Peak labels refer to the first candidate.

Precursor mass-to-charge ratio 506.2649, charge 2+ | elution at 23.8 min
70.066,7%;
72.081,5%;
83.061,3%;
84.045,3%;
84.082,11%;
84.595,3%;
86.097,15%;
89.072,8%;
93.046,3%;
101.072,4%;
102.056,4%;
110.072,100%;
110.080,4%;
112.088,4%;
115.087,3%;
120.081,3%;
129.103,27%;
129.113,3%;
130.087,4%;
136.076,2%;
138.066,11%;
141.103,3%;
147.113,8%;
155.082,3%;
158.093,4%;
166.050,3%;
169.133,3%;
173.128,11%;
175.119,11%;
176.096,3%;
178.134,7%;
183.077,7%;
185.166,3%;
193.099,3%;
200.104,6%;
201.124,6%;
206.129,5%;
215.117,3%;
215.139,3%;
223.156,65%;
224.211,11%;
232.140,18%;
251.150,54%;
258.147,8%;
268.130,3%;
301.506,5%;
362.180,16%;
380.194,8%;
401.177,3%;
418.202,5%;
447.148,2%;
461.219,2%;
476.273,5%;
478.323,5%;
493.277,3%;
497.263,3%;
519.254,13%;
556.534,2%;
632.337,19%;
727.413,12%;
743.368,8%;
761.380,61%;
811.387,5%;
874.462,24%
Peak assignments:
175.119 → y1 +R
232.140 → y2 +G
418.202 → y4 +GE
519.254 → y5 +T
632.337 → y6 +L
761.380 → y7 +E
874.462 → y8 +L
251.150 → b2 +HL
380.194 → b3 +E
493.277 → b4 +L
158.093 → y1-NH3
215.117 → y2-NH3
401.177 → y4-NH3
743.368 → y7-H2O
362.180 → b3-H2O
223.156 → a2
497.263 → p-H2O^2+
215.139 → int LT
84.045 → immonium E-H2O
86.097 → immonium L/I
102.056 → immonium E
110.072 → immonium H
112.088 → immonium R-NH3
129.113 → immonium R
Peptide call: HLELTGEGR
Certainty: high, 99%
Molecular formula: C42H70N14O15 | Calculated monoisotopic mass: 1010.5145 Da | Matched intensity: 66% | Bond coverage: 7 of 8 | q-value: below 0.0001 | Protein: Metal-dependent transcriptional regulator (OGH68_15805, A0ABY6I7T7) | Position in protein: 61-69 | Protein's organism: Streptomyces peucetius

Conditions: The sample was taken from Streptomyces peucetius subsp. caesius. Protein digestion was performed with trypsin. MS instrument: Q Exactive HF | fragmentation: HCD.